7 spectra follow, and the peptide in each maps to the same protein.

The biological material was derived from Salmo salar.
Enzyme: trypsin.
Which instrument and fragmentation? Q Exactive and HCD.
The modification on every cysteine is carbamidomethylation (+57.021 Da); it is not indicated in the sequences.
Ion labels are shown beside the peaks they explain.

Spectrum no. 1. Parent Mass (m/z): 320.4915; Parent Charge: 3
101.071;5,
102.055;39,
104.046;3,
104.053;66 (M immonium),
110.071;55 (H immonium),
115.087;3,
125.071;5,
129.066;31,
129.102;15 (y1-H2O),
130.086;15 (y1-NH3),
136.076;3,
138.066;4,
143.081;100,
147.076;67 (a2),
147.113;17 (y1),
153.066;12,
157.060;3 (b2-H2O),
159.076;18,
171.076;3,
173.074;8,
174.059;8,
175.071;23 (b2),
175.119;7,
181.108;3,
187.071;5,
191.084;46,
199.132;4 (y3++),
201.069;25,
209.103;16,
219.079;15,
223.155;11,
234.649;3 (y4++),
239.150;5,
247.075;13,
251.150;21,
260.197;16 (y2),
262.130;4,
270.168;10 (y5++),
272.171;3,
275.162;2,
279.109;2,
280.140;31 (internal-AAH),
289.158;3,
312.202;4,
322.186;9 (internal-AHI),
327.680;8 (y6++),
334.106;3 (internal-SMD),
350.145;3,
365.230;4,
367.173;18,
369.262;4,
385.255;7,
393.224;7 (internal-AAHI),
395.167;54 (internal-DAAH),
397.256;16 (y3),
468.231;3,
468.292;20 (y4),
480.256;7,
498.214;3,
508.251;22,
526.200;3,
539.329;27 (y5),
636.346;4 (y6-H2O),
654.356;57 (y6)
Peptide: SSMDAAHIK
Assignment confidence: 0.99

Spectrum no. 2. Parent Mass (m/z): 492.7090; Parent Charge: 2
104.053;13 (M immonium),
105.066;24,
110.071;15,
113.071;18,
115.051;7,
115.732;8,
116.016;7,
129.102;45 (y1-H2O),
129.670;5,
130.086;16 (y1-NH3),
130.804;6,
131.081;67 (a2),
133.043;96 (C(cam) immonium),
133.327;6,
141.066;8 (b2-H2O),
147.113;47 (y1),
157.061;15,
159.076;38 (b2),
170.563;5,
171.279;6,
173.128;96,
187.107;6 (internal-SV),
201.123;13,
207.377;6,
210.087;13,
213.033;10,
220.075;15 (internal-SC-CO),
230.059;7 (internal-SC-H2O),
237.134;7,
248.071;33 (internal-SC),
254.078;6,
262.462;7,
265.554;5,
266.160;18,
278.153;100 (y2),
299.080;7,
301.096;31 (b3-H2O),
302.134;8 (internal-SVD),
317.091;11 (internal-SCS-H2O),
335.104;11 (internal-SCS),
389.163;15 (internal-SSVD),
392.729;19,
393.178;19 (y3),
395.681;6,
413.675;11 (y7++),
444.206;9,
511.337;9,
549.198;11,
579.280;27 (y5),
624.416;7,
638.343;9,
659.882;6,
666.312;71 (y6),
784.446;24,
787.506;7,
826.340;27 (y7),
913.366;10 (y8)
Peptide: ASCSSVDMK
Assignment confidence: 0.99

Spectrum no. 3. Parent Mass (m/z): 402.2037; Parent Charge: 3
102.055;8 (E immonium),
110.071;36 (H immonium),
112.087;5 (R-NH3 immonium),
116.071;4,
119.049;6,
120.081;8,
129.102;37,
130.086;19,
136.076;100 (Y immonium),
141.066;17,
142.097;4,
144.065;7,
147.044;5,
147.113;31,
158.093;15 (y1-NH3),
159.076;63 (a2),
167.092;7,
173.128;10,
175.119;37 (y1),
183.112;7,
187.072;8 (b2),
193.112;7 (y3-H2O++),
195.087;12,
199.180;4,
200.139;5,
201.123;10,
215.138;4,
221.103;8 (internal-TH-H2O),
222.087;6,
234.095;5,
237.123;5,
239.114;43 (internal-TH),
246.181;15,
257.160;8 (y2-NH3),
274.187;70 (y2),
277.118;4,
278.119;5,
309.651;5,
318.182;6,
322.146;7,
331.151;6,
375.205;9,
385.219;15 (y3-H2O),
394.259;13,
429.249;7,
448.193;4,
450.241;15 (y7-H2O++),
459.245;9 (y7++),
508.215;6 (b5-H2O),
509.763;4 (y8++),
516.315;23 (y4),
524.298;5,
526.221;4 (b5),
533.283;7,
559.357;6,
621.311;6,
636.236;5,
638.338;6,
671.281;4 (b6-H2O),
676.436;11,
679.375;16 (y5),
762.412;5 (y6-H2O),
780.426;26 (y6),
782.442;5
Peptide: DATHTYLEVR
Assignment confidence: 0.99

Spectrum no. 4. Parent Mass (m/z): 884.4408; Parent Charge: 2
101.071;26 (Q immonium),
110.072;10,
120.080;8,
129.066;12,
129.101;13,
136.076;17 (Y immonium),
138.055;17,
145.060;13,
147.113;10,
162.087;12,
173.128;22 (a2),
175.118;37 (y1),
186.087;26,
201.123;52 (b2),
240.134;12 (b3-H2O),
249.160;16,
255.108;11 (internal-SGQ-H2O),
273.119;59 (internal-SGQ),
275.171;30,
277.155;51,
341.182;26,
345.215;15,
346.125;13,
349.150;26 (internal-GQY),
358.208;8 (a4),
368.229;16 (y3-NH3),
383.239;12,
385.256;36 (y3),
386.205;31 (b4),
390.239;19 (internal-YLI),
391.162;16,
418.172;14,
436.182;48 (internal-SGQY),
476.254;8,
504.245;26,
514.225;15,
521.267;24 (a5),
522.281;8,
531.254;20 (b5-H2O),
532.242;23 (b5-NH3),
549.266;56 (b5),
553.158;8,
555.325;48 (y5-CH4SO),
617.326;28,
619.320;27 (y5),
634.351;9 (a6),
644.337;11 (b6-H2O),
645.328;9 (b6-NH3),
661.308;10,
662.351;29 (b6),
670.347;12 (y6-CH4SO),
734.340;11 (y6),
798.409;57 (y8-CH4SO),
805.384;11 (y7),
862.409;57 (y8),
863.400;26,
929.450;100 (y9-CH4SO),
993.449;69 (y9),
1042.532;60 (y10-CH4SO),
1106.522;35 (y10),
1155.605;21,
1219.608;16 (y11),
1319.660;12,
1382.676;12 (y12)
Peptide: ISGQYLIMGADSM[Oxidation]PIR
Assignment confidence: 0.99

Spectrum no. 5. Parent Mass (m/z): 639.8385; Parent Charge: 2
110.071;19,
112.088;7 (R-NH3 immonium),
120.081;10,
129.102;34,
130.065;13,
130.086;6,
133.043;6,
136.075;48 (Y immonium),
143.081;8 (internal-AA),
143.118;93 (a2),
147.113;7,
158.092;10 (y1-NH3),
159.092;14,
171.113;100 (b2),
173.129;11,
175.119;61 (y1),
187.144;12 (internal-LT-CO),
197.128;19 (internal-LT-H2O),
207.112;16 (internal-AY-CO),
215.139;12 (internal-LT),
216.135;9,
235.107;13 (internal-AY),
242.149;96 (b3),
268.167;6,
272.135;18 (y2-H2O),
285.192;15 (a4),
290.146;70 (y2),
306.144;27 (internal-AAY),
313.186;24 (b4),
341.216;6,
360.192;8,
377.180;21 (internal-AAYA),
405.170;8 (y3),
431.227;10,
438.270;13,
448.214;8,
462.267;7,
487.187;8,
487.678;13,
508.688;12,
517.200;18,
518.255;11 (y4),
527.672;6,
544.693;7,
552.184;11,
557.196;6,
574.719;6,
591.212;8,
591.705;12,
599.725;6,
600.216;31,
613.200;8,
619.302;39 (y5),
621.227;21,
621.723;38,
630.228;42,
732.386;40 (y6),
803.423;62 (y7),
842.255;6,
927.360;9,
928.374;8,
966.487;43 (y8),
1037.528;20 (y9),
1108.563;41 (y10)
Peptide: AVAAYALTLDDR
Assignment confidence: 0.99

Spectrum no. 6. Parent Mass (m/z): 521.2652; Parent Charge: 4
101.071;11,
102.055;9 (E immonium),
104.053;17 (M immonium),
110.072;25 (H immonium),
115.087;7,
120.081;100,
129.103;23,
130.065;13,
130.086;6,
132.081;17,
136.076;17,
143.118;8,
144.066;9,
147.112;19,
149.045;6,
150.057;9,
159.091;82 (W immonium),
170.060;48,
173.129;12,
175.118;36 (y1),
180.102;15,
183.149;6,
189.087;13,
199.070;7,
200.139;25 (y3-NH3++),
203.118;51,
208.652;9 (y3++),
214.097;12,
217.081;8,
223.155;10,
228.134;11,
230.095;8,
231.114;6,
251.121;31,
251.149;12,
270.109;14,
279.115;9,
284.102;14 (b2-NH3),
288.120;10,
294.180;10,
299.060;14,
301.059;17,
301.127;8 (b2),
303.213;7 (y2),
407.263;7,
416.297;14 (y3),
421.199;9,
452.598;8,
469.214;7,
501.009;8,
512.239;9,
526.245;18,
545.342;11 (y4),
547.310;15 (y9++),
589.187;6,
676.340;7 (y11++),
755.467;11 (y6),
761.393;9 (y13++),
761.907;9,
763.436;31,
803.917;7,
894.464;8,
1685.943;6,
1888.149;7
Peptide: WNIM[Oxidation]GLEEHNSPLELKR
Assignment confidence: 0.99

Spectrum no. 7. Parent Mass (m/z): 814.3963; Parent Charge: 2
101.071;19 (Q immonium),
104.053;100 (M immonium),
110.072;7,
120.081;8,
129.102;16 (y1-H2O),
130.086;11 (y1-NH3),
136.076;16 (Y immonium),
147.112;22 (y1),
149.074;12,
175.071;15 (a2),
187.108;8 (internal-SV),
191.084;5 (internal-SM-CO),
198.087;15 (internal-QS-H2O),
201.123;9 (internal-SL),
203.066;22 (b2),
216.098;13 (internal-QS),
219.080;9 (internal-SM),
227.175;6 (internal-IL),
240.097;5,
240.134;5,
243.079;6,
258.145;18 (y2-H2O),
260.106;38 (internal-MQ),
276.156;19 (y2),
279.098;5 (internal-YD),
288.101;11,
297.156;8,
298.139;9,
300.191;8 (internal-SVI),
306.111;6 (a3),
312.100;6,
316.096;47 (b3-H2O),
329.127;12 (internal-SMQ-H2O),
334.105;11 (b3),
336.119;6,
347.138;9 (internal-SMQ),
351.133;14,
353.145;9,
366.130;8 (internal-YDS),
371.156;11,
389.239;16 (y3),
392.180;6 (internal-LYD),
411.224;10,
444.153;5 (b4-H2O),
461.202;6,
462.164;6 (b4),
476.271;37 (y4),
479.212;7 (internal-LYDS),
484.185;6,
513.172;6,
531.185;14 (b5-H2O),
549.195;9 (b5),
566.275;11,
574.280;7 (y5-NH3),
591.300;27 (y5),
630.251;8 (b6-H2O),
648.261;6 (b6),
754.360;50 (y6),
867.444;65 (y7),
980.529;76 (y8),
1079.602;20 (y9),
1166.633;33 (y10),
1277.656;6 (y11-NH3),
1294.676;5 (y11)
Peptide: DSMQSVILYDSLEK
Assignment confidence: 0.99

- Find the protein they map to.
  Complement C5 isoform X1 (c5, A0A1S3PRG9).